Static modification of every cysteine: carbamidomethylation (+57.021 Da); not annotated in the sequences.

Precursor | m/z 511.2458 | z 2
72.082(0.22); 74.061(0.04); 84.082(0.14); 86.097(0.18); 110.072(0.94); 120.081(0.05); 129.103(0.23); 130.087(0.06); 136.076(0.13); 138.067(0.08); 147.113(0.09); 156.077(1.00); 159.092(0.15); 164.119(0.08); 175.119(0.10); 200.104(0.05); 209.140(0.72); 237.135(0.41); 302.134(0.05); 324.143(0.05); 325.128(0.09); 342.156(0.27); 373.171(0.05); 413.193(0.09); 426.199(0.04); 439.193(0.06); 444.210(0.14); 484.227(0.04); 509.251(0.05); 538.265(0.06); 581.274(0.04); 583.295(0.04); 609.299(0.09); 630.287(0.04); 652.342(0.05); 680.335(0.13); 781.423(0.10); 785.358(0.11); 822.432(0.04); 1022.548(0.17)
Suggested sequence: HVSDVAAWH
Match probability: 99%
Chemical formula: C46H64N14O13 | Calculated monoisotopic mass: 1020.4777 Da | Cleavages seen: 6 of 8 | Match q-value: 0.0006 | Protein match: Uncharacterized protein (SMACR_05559, A0A8S8ZTV1) | Residues: 132-140 | Precursor neutral mass: 1020.477 Da | Order not fixed by the main ion series: H1-V2, S3-D4
Ions assigned:
- immonium V, 72.08
- immonium H, 110.07
- y1-H2O, 138.07
- y1, 156.08
- immonium W, 159.09
- a2, 209.14
- b2, 237.14
- internal VSD, 302.13
- y2-H2O, 324.14
- y2, 342.16
- internal SDVA, 373.17
- y3, 413.19
- b4, 439.19
- y4, 484.23
- b5, 538.27
- y5, 583.30
- b6, 609.30
- a7, 652.34
- b7, 680.34
- y7, 785.36

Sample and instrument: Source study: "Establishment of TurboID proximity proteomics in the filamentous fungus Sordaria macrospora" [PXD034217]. Species: Sordaria macrospora. The sample: material: mycelium; medium: Sordaria Westergaard's medium with 50 nM biotin and 40 mg/L arginine; time: 4 days growth; treatment: biotin boost 10 µM, 30 min; extract: biotin affinity purification (Strep-Tactin). Digestion was done with trypsin. MS/MS acquired on Q Exactive HF. Note that fragments of known charge are reported as if singly charged.